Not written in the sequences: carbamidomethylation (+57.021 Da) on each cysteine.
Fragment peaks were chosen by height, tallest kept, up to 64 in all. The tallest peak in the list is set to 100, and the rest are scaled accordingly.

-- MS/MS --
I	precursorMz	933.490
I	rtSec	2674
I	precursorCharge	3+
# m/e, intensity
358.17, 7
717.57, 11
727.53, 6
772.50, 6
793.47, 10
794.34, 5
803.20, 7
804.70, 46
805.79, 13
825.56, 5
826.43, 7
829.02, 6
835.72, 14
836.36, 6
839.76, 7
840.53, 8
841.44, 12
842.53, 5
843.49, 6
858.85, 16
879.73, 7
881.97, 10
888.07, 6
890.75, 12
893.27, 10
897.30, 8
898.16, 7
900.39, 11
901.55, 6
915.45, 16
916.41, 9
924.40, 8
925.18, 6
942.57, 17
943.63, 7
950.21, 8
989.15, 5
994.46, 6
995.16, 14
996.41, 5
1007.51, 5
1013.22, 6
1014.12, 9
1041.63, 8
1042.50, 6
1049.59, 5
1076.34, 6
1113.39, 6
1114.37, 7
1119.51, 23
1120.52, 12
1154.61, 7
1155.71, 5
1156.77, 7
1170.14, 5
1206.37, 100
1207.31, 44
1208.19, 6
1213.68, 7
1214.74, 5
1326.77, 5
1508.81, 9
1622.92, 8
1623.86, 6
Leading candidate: RKLEGDSTDLNDQIAELQAQIAELK
Match probability: 99%
Elemental formula: C118H200N34O44; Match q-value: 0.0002; Protein: Myosin-9 (MYH9, F6X485); Location: 1072-1096; Organism: Equus caballus
Peak assignments: 900.39: y8+, 893.27: b16++, 793.47: b14++, 1014.12: b18++, 950.21: b17++, 1213.68: y11+, 829.02: b15++, 901.55: y8+ isotope, 772.50: y7+, 1214.74: y11+ isotope, 1170.14: b21++, 1049.59: b19++

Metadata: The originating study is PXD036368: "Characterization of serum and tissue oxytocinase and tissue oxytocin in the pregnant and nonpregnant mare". Source species: Equus caballus. Enzyme used for proteolysis: trypsin. Mass spectrometer: Orbitrap Fusion. Fragment m/z values are accurate only to about 0.5.